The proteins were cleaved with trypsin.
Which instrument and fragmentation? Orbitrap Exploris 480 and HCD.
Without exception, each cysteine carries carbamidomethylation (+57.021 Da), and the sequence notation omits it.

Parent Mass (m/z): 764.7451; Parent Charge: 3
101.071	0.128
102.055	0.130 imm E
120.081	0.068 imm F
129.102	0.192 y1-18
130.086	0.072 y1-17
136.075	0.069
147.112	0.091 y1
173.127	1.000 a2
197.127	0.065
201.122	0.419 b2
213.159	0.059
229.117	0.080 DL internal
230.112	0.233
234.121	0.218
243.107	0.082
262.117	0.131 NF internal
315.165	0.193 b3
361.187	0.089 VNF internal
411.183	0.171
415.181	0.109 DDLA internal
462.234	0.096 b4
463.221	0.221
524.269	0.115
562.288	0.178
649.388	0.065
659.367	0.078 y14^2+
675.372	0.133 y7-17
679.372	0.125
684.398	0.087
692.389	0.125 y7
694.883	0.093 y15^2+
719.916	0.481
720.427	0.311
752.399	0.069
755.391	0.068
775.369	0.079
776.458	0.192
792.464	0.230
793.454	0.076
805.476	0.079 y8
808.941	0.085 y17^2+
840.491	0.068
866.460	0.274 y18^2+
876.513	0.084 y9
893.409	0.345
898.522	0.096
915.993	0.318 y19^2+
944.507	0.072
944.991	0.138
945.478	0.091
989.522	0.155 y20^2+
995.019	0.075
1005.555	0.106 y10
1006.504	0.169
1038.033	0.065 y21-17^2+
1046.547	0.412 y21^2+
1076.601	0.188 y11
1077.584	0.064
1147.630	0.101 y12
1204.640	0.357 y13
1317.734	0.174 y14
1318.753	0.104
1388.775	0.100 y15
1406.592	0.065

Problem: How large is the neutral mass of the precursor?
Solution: 2291.213 Da, calculated as (m/z − 1.00728) × 3.

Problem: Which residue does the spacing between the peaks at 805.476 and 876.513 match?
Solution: Gap of 71.037 observed, consistent with residue mass 71.037 for alanine (A).

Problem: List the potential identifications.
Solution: TVNFVDDLALGAAEALSASTAKK
Confidence: 90%

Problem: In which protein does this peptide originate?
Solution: DUF4468 domain-containing protein (EAJ06_05180, A0A4Q5HJ39, Bacteroides intestinalis), residues 177 to 199; it is shared, with other genes numbering 2.

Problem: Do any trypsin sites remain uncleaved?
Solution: The sequence shows 1: after K22.